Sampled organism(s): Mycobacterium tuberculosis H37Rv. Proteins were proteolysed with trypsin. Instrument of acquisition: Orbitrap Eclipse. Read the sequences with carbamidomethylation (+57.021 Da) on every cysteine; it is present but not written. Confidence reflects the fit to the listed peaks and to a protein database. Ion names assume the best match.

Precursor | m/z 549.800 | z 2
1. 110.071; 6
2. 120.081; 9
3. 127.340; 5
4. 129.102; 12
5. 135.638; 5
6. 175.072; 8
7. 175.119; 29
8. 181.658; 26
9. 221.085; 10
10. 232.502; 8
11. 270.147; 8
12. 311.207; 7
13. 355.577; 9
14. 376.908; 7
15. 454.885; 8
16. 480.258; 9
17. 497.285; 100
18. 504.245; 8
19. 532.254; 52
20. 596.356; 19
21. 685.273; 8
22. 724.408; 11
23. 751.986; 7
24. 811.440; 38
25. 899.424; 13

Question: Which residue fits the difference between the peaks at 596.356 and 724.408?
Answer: The gap amounts to 128.052; the matching residue is glutamine (Q) at residue mass 128.059.

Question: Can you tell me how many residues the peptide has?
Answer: It contains 10 residues.

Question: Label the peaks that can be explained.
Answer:
| m/z | ion |
|---|---|
| 175.12 | y1 |
| 497.29 | y4 |
| 596.36 | y5 |
| 724.41 | y6 |
| 811.44 | y7 |
| 175.07 | b2 |
| 480.26 | y4-NH3 |
| 270.15 | b3-H2O |

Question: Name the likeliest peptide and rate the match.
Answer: SSISQVPPQR (confidence 0.99)